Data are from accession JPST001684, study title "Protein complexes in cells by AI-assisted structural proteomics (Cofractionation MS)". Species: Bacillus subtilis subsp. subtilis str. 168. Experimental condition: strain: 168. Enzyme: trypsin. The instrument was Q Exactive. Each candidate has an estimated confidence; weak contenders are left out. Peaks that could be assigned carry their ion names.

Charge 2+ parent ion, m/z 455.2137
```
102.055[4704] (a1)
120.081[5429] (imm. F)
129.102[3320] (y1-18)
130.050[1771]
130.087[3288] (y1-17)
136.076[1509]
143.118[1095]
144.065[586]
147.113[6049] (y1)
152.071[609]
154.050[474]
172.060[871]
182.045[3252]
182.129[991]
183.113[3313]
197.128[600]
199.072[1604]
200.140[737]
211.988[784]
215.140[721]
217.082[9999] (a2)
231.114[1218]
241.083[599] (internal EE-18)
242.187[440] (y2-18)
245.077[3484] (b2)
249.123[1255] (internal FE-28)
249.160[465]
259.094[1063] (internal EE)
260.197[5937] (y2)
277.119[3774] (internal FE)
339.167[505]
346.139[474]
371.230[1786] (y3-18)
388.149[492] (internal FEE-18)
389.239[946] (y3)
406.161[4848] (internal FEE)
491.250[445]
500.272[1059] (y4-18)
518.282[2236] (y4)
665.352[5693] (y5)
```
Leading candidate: EDFEEIK
Assignment confidence: 99%
Alternative assignments: -
Theoretical neutral mass: 908.4127 Da; Precursor mass error: +0.1 ppm; Bond coverage: 5 of 6; Organism: Bacillus subtilis